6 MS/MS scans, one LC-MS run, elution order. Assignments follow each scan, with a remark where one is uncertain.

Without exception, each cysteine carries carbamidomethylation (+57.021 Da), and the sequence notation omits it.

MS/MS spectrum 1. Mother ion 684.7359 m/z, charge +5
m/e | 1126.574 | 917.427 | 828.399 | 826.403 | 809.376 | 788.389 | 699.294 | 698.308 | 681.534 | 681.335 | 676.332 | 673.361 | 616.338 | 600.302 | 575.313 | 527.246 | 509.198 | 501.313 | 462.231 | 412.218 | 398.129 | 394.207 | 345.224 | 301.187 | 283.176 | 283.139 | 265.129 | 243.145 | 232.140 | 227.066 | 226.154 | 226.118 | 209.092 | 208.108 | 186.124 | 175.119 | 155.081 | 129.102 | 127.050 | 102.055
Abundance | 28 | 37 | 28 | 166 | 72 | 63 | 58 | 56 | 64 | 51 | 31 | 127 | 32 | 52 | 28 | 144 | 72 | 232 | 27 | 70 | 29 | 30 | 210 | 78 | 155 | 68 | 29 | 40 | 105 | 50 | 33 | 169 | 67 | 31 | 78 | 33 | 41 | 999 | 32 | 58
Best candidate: unidentified

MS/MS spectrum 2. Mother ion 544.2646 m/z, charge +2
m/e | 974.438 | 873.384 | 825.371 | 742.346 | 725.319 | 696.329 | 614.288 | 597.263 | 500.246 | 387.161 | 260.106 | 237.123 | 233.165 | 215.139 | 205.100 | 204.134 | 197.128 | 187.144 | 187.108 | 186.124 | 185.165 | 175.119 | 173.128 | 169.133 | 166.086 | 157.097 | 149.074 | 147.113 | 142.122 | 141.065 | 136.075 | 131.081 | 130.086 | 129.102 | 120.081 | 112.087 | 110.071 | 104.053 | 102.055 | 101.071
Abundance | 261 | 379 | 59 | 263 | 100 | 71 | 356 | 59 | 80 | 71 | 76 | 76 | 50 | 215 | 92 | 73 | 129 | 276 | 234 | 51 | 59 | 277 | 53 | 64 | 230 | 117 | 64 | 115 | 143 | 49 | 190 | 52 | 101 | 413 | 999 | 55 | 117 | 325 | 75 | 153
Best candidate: ITMQNLN[Ammonia-loss]DR
Reliability: outside chance
Competing matches: LTMQNLN[Ammonia-loss]DR [outside chance]
The I/L forms fit the peaks equally well.
Fragment assignments under the best match:
101.071  Imm-Q
104.053  Imm-M
112.087  Imm-R-NH3
175.119  y1+
187.144  a2+
197.128  b2-H2O+
215.139  b2+
260.106  internal MQ
387.161  y3+
500.246  y4+
597.263  y5-NH3+
614.288  y5+
725.319  y6-NH3+
742.346  y6+
873.384  y7+
974.438  y8+

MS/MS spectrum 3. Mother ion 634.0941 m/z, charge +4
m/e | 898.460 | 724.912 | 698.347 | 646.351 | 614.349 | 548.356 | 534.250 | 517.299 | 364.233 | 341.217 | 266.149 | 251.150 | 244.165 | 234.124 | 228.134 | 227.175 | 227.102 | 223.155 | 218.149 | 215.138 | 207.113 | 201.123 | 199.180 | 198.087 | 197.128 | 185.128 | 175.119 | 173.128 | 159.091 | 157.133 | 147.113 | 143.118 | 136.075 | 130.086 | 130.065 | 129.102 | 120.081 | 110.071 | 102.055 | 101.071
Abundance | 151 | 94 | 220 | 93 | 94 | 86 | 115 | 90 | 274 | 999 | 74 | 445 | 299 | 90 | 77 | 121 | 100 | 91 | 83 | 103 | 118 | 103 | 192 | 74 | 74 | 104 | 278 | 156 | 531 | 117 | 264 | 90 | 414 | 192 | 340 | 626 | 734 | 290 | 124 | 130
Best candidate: LHLLAHSRPPVPEWSINQDPPK picked at isotope +2
Reliability: probable
Fragment assignments:
101.071  Imm-Q
102.055  Imm-E
110.071  Imm-H
129.102  y1-H2O+
130.086  y1-NH3+
147.113  y1+
157.133  internal LA-CO
159.091  Imm-W
173.128  internal SI-CO
185.128  internal LA
197.128  internal PV
199.180  internal LL-CO
201.123  internal SI
223.155  a2+
227.102  internal PE
227.175  internal LL
228.134  internal IN
244.165  y2+
251.150  b2+
341.217  y3+
364.233  b3+
548.356  b5+
698.347  y6+
898.460  y8+

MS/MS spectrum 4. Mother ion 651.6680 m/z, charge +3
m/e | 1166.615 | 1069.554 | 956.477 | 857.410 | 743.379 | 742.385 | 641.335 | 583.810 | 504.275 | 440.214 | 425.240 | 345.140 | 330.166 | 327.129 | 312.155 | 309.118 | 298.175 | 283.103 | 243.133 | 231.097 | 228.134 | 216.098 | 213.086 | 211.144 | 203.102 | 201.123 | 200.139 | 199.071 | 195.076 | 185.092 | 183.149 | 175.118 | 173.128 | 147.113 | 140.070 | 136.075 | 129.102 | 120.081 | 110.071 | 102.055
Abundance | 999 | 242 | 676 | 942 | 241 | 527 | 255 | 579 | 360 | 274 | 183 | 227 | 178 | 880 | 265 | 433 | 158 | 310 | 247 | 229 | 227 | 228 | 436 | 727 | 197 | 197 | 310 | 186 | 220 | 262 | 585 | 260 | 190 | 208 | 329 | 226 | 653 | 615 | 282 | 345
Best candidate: ETNLESLPLVDTHSK[Glutaryl]R
Reliability: probable
Fragment assignments:
102.055  a1+
110.071  Imm-H
173.128  internal SL-CO
175.118  y1+
183.149  internal LP-CO
200.139  internal NL-CO
201.123  internal SL
203.102  a2+
211.144  internal LP
213.086  b2-H2O+
216.098  internal TN
228.134  internal NL
231.097  b2+
243.133  internal LE
298.175  internal SLP
312.155  internal SK[Glutaryl]-H2O
327.129  b3-H2O+
330.166  internal SK[Glutaryl]
345.140  b3+
425.240  internal PLVD
440.214  b4-H2O+
504.275  y3+
583.810  y9++
641.335  y4+
742.385  y5+
857.410  y6+
956.477  y7+
1069.554  y8+
1166.615  y9+

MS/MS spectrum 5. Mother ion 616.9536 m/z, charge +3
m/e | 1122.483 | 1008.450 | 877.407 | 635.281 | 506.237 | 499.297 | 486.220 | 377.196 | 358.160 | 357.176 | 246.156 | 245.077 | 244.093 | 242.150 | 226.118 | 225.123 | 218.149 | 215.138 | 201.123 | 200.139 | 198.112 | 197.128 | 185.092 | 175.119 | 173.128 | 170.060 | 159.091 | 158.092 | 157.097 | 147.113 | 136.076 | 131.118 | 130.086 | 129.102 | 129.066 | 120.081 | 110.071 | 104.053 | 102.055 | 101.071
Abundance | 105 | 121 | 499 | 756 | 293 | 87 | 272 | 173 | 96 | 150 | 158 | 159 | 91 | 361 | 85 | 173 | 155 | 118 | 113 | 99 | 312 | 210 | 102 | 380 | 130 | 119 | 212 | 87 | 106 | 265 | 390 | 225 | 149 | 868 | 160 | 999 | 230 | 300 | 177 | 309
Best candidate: LQDEIQNMK[Glutaryl]EEMAR
Reliability: probable
Fragment assignments:
101.071  Imm-Q
102.055  Imm-E
104.053  Imm-M
158.092  y1-NH3+
175.119  y1+
225.123  b2-NH3+
242.150  b2+
246.156  y2+
357.176  b3+
358.160  internal DEI
377.196  y3+
486.220  b4+
506.237  y4+
635.281  y5+
877.407  y6+
1008.450  y7+
1122.483  y8+

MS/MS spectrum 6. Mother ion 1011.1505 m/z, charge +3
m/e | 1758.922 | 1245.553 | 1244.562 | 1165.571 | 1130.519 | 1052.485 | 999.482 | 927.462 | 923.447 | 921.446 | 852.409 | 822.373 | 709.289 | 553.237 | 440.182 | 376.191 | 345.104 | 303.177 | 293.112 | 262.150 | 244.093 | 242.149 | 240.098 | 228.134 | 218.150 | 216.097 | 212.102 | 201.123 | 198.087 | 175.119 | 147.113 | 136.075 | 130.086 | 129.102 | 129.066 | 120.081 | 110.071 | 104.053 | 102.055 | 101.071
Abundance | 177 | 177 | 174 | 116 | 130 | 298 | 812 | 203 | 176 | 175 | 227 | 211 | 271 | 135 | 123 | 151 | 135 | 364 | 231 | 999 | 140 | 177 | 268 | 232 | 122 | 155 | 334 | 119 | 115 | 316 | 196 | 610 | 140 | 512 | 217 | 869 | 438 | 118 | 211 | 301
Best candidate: none found

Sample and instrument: The sample is from Mus musculus. Conditions of this sample: strain: Fh1-/- clone 1 cell line; material: cells; genotype: Fh1 knockout; time: 48 hours culture; extract: RIME immunoprecipitation, on-bead tryptic digest. Proteins were proteolysed with trypsin. The peptide ions were fragmented by HCD; the mass spectrometer was Q Exactive HF.